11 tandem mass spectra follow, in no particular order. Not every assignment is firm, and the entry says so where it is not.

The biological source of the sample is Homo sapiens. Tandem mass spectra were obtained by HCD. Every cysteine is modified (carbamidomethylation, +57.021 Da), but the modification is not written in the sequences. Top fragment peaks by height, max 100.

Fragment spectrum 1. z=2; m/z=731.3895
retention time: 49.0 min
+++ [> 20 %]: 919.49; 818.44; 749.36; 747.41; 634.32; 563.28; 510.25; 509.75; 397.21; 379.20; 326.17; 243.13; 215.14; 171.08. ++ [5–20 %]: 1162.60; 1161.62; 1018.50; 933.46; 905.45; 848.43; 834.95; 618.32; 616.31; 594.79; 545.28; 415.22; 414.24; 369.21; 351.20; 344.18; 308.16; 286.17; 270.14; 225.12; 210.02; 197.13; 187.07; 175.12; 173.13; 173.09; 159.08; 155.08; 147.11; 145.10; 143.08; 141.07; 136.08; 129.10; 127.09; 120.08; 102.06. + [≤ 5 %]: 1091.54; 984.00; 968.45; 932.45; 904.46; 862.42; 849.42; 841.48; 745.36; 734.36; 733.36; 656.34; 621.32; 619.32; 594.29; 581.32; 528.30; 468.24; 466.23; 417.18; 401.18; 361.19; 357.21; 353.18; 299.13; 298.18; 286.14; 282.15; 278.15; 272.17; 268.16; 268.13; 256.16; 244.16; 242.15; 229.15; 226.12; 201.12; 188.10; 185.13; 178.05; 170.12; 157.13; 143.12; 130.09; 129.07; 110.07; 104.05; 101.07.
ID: [+43.0058]-QKEITALAPSTMK at M+1
Chance of being right: 0.90
Alternative assignments: none
Assignments:
y6 634.32
y5 563.28
y9 919.49
y7 747.41
y8 818.44
EIT-H2O internal 326.17
y3 379.20
EITA internal 415.22
b7 2+ 414.24
y1-H2O 129.10
ITA internal 286.17
EIT internal 344.18
y1 147.11
y11 1161.62
y6-H2O 616.31
LAPS internal 369.21
immonium E 102.06
y5-H2O 545.28
immonium Q 101.07
y4 466.23
y2 278.15
TALA internal 357.21
immonium M 104.05
a2 272.17
ALA internal 256.16
y3-H2O 361.19
PSTM internal 417.18
y1-NH3 130.09
ITA-H2O internal 268.16

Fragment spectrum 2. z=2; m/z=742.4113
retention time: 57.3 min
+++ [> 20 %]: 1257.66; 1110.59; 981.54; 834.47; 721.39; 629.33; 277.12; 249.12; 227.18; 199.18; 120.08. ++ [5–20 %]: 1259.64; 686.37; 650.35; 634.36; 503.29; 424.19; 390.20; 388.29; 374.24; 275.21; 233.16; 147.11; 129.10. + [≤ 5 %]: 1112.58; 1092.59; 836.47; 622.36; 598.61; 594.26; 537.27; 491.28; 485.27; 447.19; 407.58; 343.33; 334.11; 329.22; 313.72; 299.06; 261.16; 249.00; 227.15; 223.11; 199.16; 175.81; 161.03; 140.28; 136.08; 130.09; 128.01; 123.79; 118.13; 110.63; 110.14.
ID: LIFEFLSMDLKK
Chance of being right: 0.99
Alternative assignments: none
Assignments:
a2 199.18
y10 1257.66
b2 227.18
y8 981.54
y6 721.39
y10 2+ 629.33
FE internal 277.12
y9 1110.59
y7 834.47
immonium F 120.08
FE-CO internal 249.12
FEF internal 424.19
y3 388.29
IFE internal 390.20
y1-H2O 129.10
b4 503.29
y2 275.21
IF-CO internal 233.16
b5 650.35
b3 374.24
y5 634.36
y1 147.11
y8 2+ 491.28
IF internal 261.16
IFEF internal 537.27
LSMD internal 447.19
SMD internal 334.11
y1-NH3 130.09
b4-H2O 485.27

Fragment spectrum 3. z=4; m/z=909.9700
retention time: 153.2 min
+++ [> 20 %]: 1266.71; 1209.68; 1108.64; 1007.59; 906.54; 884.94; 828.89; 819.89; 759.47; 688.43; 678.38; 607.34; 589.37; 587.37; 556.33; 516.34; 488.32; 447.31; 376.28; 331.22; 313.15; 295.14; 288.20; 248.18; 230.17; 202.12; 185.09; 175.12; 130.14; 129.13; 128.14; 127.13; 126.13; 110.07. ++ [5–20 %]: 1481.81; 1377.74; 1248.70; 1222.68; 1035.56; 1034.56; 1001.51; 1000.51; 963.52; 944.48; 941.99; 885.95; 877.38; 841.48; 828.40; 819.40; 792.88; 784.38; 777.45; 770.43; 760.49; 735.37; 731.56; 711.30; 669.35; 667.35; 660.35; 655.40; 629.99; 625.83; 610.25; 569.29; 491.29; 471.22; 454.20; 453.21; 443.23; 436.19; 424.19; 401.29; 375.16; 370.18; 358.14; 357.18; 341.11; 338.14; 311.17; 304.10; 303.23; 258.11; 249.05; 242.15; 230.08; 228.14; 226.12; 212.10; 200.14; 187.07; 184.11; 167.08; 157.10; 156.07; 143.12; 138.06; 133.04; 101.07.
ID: [+43.0058]-QELPREKYLTWASRQEPSQGTTTFAVTSILR
Chance of being right: 0.90
Alternative assignments: none
Assignments:
y12 1266.71
y5 589.37
y10 1108.64
y8 906.54
y7 759.47
y9 1007.59
PSQ internal 313.15
PSQ-H2O internal 295.14
y11 1209.68
y6 688.43
y1 175.12
y2 288.20
y4 488.32
y12-H2O 1248.70
PSQGT internal 471.22
b5 667.35
immonium Q 101.07
y13-NH3 1377.74
PSQG internal 370.18
y3 401.29
y14 1481.81

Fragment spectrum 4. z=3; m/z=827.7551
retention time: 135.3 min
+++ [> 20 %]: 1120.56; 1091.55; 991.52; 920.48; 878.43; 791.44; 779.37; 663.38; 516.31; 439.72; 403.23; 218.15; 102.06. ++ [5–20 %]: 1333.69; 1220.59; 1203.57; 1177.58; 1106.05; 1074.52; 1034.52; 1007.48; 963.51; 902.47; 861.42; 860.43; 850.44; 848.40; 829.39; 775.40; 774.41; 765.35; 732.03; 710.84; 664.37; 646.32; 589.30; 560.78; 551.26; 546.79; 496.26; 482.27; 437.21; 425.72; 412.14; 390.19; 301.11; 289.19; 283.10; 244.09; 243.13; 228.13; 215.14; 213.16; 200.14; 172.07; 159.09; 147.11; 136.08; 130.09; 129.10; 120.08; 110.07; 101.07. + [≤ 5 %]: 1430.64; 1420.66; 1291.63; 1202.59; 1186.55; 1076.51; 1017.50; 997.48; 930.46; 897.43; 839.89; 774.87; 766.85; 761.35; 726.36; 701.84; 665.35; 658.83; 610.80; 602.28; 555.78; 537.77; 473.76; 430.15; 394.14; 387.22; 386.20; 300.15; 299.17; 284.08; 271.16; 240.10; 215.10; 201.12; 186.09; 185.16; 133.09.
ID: VRLGEHN[+0.9840]IEVLEGNEQFINAAK
Chance of being right: 0.75
Alternative assignments: VRLGEHNIEVLEGNEQFINAAK at M+1 (0.10); VR[+0.9840]LGEHNIEVLEGNEQFINAAK (0.05)
Assignments under the best match:
y4 403.23
y6 663.38
y10 1091.55
y5 516.31
y7 791.44
y2 218.15
immonium E 102.06
y3 289.19
y11 1220.59
y1 147.11
y10-NH3 1074.52
b2-NH3 2+ 120.08
y11-NH3 1203.57
y9 1034.52
EGN internal 301.11
y7-NH3 774.41
y2-H2O 200.14
y1-H2O 129.10
y1-NH3 130.09
immonium H 110.07
EGN-H2O internal 283.10
immonium Q 101.07
LGEH internal 437.21
y11 2+ 610.80
y4-NH3 386.20
LGE internal 300.15
EGNE internal 430.15
INA internal 299.17
y10-NH3 2+ 537.77
y11-NH3 2+ 602.28
y11-H2O 1202.59
y2-NH3 201.12
y9-NH3 1017.50
y12-NH3 2+ 658.83

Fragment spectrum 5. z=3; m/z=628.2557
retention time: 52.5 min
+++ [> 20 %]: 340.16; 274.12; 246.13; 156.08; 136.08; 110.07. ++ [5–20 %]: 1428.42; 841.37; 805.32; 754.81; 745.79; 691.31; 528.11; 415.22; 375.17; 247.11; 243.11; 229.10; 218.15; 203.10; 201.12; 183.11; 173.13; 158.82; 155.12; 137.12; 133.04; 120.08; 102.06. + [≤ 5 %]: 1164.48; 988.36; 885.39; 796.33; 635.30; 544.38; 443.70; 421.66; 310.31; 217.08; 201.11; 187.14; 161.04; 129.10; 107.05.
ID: CLTTDEYDGHSTYPSH
Chance of being right: 0.90
Alternative assignments: none
Assignments:
a2 246.13
y1 156.08
y3 340.16
immonium H 110.07
b2 274.12
immonium Y 136.08
a1 133.04
y14 2+ 805.32
b3 375.17
immonium E 102.06
y6 691.31
y2 243.11
TT internal 203.10
y13-H2O 2+ 745.79
y13 2+ 754.81
y8 885.39
y14-H2O 2+ 796.33
TD internal 217.08

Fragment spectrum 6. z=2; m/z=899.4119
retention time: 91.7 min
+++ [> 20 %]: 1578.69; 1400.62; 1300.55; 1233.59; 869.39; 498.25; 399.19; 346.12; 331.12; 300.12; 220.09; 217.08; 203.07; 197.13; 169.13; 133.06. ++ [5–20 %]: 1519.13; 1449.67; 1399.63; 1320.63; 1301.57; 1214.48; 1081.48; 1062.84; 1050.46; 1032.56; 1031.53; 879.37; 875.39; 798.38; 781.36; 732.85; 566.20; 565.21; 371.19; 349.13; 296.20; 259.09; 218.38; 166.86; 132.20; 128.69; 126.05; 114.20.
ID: SDPVVSYRETVSEESN
Chance of being right: 0.99
Alternative assignments: none
Assignments:
y2 220.09
y1 133.06
PV-CO internal 169.13
b4 399.19
y11 1300.55
b11 1233.59
SE internal 217.08
b5 498.25
PV internal 197.13
b2 203.07
y3-H2O 331.12
SEE internal 346.12
b3 300.12
y12 iso1 1400.62
PVV internal 296.20
b13 1449.67
y14 2+ 798.38
y12 1399.63
y9 1050.46
b14-NH3 2+ 781.36
a4 371.19
y3 349.13
EE internal 259.09
b12 1320.63
y5 565.21

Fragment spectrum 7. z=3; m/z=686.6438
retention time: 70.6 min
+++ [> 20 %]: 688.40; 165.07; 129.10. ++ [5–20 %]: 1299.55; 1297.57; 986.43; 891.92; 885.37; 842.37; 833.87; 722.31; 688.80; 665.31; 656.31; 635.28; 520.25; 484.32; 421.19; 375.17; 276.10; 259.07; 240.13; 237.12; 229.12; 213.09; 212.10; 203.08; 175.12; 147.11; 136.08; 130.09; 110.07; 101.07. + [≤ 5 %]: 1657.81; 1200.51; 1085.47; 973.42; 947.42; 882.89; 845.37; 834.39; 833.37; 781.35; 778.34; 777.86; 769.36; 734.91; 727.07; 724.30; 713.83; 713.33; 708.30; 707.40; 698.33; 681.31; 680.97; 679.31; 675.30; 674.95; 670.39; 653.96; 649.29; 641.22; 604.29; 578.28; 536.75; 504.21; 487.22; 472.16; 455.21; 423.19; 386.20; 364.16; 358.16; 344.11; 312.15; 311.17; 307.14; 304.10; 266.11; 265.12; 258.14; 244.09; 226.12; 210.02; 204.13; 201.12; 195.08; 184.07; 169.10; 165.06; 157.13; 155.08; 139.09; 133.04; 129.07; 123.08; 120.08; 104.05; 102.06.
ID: M[+15.9949]QVEEKPDVTYSDVGGCK
Chance of being right: 0.99
Alternative assignments: none
Assignments:
y1-H2O 129.10
b2 276.10
immonium Y 136.08
y5 520.25
y7 722.31
y4 421.19
y12 1297.57
y8 885.37
b3 375.17
y9 986.43
y1 147.11
y6 635.28
b2-CH4SO 212.10
y16 2+ 891.92
immonium Q 101.07
b2-NH3 259.07
p-CH4SO 3+ 665.31
y1-NH3 130.09
y15-NH3 2+ 833.87
y15 2+ 842.37
immonium E 102.06
y15-H2O 2+ 833.37
y13 2+ iso1 713.83
y2 307.14
b8 973.42
immonium M 104.05
y3 364.16
y10 1085.47
b3-CH4SO 311.17
PDV internal 312.15
p-NH3 3+ 680.97
y14 2+ 777.86
y13 2+ 713.33
b8 2+ 487.22
y12 2+ 649.29
immonium C(cam) 133.04
b9 2+ 536.75
VEE internal 358.16
y16-H2O 2+ 882.89
b10-H2O 2+ 578.28
y11 1200.51
b4 504.21

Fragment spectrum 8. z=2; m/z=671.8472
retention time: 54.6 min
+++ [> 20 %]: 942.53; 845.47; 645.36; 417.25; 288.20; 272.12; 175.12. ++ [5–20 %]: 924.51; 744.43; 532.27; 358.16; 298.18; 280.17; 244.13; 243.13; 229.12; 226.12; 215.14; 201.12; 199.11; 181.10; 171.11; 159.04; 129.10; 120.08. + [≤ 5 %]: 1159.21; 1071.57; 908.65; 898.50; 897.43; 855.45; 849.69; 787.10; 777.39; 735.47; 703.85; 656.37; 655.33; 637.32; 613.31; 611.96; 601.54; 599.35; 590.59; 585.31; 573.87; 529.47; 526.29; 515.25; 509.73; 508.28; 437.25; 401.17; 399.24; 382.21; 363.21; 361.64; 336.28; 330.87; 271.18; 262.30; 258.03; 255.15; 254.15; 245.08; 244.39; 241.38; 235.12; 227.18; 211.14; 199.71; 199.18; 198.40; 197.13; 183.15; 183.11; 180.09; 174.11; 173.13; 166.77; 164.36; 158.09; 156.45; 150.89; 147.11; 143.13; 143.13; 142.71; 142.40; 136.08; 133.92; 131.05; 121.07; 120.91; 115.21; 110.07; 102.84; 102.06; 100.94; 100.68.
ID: [+43.0058]-DLEPTVIDEIR
Chance of being right: 0.99
Alternative assignments: none
Assignments:
y8 942.53
b2 272.12
y7 845.47
y5 645.36
y2 288.20
y3 417.25
y1 175.12
y6 744.43
TV internal 201.12
PT-H2O internal 181.10
PT-CO internal 171.11
y4 532.27
PT internal 199.11
LE internal 243.13
PTV-H2O internal 280.17
y8-H2O 924.51
LE-CO internal 215.14
PTV internal 298.18
IDE internal 358.16
a2 244.13
ID internal 229.12
b1 159.04
TV-CO internal 173.13
TV-H2O internal 183.11
immonium E 102.06
y1-NH3 158.09
y9 1071.57
PTVID internal 526.29
PTVIDE internal 655.33
b3 401.17
y2-NH3 271.18
y3-H2O 399.24
DE internal 245.08
a1 131.05
y4-NH3 515.25

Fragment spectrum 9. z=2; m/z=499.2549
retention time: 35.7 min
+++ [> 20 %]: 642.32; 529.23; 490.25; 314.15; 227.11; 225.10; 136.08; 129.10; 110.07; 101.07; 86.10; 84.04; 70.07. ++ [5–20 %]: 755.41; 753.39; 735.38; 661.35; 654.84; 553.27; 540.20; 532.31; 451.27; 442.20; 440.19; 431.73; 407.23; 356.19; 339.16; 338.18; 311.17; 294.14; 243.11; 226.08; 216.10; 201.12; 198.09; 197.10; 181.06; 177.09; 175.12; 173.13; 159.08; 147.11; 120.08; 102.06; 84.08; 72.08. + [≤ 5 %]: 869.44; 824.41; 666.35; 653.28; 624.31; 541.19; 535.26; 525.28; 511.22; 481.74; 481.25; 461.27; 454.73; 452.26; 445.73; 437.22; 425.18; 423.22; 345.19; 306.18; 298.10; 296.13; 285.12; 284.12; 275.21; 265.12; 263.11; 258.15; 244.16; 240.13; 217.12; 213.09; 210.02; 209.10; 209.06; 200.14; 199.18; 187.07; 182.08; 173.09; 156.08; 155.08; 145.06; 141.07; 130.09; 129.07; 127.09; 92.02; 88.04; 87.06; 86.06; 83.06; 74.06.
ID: QNLLSQSHA
Chance of being right: 0.99
Alternative assignments: none
Assignments:
immonium L/I 86.10
y5 529.23
immonium H 110.07
p-H2O 2+ 490.25
y2 227.11
y6 642.32
immonium Q-NH3 84.04
y3 314.15
a1 101.07
b2-H2O 225.10
b3-NH3 339.16
b2 243.11
b2-NH3 226.08
y7 755.41
LS-CO internal 173.13
SQ-H2O internal 198.09
b7-H2O 753.39
b3 356.19
b3-H2O 338.18
b4-H2O 451.27
LS internal 201.12
SQSH internal 440.19
y4 442.20
SQ internal 216.10
b6-H2O 666.35
y4-NH3 425.18
b8-H2O 2+ 445.73
y5 2+ 265.12
y6-H2O 624.31
y8 869.44
y5-H2O 511.22
b8 2+ 454.73
immonium N 87.06
y3-H2O 296.13
y4-NH3 2+ 213.09
y2-H2O 209.10

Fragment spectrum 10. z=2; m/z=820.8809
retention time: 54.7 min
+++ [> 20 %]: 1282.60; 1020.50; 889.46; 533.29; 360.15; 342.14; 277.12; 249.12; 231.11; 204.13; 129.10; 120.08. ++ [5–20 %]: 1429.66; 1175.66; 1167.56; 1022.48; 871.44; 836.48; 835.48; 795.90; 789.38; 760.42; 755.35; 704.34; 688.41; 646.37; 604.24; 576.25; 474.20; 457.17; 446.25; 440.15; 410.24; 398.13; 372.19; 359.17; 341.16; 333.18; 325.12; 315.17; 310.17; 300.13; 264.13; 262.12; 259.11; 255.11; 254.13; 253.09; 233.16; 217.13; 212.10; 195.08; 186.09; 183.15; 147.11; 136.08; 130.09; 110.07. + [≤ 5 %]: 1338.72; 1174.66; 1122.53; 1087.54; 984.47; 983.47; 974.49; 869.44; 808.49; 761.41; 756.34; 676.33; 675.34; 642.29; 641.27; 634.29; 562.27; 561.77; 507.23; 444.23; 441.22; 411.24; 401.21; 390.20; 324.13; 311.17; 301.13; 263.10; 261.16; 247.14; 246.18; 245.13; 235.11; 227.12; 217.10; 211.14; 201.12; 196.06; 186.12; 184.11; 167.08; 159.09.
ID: NPFDFMENISLEGK
Chance of being right: 0.99
Alternative assignments: none
Assignments:
immonium F 120.08
y5 533.29
y8 889.46
y1-H2O 129.10
PFD internal 360.15
y2 204.13
y9 1020.50
b3-NH3 342.14
y11 1282.60
y1-NH3 130.09
b3-H2O 341.16
y3-H2O 315.17
y1 147.11
y7 760.42
y10 1167.56
b2 212.10
y4 446.25
PF-CO internal 217.13
b2-NH3 195.08
b4-NH3 457.17
b3 359.17
b5-NH3 604.24
y3 333.18
y13-NH3 2+ 755.35
y12 1429.66
y8-H2O 871.44
y6 646.37
b4 474.20
FD internal 263.10
y2-H2O 186.12
PF internal 245.13
IS internal 201.12
PFDF internal 507.23
a2 184.11
FD-CO internal 235.11

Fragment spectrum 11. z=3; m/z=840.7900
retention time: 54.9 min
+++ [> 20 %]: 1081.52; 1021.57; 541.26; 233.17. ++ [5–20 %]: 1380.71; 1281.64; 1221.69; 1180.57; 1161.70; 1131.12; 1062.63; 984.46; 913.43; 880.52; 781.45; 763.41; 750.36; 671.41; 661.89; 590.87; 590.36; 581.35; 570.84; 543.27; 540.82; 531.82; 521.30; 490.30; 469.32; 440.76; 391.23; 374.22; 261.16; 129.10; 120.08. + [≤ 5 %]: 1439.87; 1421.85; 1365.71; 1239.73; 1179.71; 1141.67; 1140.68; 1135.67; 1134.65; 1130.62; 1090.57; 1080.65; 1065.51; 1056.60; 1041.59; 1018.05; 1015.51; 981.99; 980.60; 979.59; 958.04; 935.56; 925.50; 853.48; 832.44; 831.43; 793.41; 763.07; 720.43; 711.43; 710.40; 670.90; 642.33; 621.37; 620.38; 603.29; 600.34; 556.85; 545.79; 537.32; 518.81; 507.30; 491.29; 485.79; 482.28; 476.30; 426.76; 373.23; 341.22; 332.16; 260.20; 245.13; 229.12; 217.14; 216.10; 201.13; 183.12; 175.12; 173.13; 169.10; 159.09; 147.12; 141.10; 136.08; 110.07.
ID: [+43.0058]-YLGKKVTHAVVTVPAYFNDAQR
Chance of being right: 0.99
Alternative assignments: none
Assignments:
y9 1081.52
y9 2+ 541.26
b12-H2O 2+ 661.89
immonium F 120.08
y7 913.43
y11 1281.64
y6 750.36
y8 984.46
y3 374.22
b10 2+ 570.84
y12 1380.71
y10 1180.57
b9 2+ 521.30
b11 2+ 620.38
PA internal 169.10
VT internal 201.13
b12 2+ 670.90
b13 1439.87
y5 603.29
y1 175.12
immonium Y 136.08
b10 1140.68
b13-H2O 2+ 711.43
PAY internal 332.16
PA-CO internal 141.10
VT-H2O internal 183.12
b8 2+ 485.79
b9 1041.59
b13-H2O 1421.85
immonium H 110.07
b11 1239.73
VT-CO internal 173.13
b13 2+ 720.43